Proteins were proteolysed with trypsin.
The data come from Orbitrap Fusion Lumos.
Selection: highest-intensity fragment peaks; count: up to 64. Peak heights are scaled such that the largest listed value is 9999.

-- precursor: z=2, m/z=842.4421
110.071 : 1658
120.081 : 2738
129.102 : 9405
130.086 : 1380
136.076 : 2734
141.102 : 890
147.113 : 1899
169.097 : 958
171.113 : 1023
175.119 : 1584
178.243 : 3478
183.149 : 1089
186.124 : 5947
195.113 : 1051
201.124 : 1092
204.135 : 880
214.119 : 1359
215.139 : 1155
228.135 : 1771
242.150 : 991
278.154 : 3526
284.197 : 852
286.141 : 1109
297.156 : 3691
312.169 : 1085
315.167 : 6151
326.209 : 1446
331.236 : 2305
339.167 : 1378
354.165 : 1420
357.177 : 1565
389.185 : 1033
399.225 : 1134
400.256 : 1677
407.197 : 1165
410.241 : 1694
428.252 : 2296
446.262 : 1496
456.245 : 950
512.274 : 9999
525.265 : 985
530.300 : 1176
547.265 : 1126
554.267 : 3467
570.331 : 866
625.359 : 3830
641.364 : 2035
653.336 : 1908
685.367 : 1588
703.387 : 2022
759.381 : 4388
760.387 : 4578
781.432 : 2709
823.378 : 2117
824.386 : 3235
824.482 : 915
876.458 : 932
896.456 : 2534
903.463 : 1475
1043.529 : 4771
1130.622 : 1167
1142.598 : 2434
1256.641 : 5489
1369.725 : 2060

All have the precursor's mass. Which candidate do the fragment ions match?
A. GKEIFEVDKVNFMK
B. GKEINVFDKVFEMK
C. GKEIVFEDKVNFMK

Choice B (GKEINVFDKVFEMK).

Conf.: confident, 99%
Peaks accounted for:
120.081 imm(F)
129.102 y1-H2O
130.086 y1-NH3
147.113 y1
169.097 b2-NH3
186.124 b2
214.119 internal NV
228.135 internal IN
278.154 y2
297.156 b3-H2O
315.167 b3
339.167 internal EIN-H2O
357.177 internal EIN
389.185 y3-H2O
400.256 a4
407.197 y3
410.241 b4-H2O
428.252 b4
456.245 internal EINV
525.265 b5-NH3
554.267 y4
641.364 b6
653.336 y5
685.367 y11^2
760.387 b13-H2O^2
781.432 y6
896.456 y7
903.463 b8
1043.529 y8
1130.622 b10
1142.598 y9
1256.641 y10
1369.725 y11